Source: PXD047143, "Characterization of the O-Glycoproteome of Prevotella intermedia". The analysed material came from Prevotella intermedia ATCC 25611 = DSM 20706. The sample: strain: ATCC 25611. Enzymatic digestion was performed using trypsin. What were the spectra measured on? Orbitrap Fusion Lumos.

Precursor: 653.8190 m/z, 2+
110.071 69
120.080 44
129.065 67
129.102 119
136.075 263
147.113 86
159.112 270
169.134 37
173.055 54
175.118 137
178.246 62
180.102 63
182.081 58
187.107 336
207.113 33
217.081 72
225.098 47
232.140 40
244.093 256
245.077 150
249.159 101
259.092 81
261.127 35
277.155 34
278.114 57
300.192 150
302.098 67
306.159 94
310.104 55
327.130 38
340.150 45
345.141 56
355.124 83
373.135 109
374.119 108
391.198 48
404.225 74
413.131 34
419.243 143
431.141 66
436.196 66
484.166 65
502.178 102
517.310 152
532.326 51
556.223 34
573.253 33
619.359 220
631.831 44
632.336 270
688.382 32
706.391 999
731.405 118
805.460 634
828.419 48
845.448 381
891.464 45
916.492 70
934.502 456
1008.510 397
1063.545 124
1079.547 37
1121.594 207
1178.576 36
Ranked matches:
1. AGDEEVSSILMR (99%)
Molecular formula: C53H91N15O21S; Calculated monoisotopic mass: 1305.6235 Da; Precursor error: -0.0 ppm; Order taken from the database: A1-G2
Marked peaks: 129.07 b2, 173.06 int. GD, 175.12 y1, 217.08 int. DE-CO, 244.09 b3, 245.08 int. DE, 259.09 int. EE, 302.10 int. GDE, 306.16 y2, 345.14 a4, 355.12 b4-H2O, 373.14 b4, 374.12 int. DEE, 419.24 y3, 431.14 int. GDEE, 484.17 b5-H2O, 502.18 b5, 532.33 y4, 619.36 y5, 688.38 y6-H2O, 706.39 y6, 805.46 y7, 916.49 y8-H2O, 934.50 y8, 1063.55 y9, 1178.58 y10
Likely interfering peptide: SVLYNVDLATGR/2 at m/z 654.35, with 187.11 b2, 232.14 y2, 300.19 b3, 404.23 y4, 517.31 y5, 632.34 y6, 731.41 y7, 845.45 y8, 1008.51 y9, 1121.59 y10